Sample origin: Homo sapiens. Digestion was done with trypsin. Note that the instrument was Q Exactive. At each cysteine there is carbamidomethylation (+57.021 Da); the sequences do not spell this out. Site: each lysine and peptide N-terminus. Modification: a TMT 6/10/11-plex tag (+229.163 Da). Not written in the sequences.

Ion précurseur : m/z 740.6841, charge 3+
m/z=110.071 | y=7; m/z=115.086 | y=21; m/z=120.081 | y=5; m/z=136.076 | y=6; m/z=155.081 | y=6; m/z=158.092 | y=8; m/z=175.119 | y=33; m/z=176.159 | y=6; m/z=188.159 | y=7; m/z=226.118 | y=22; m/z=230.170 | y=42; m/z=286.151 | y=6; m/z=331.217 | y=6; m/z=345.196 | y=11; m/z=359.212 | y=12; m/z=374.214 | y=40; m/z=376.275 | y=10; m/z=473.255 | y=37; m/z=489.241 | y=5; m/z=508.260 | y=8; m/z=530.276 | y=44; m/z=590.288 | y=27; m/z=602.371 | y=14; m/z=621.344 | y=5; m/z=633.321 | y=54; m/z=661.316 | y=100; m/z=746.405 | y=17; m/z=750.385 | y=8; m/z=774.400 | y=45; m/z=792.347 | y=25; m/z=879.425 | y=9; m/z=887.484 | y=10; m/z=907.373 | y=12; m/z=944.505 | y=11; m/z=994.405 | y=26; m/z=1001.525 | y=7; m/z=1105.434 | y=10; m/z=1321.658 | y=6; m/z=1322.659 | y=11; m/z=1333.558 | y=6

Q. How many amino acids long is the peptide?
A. Residue count: 20.

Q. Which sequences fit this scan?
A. GADGMILGGPQSDSDTDAQR (confident, 99%)

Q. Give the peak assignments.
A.
  155.08 internal GP
  158.09 y(1)-NH3
  175.12 y(1)
  226.12 internal PQ
  230.17 intact tag
  286.15 y(2)-NH3
  374.21 y(3)
  473.26 b(3)
  489.24 y(4)
  530.28 b(4)
  590.29 y(5)
  633.32 a(5)
  661.32 b(5)
  746.41 a(6)
  774.40 b(6)
  792.35 y(7)
  887.48 b(7)
  907.37 y(8)
  944.51 b(8)
  994.41 y(9)
  1001.53 b(9)
  1105.43 y(10)-NH3
  1333.56 y(13)

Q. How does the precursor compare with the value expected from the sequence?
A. The deviation from the calculated m/z of 740.6849 is -1.0 ppm.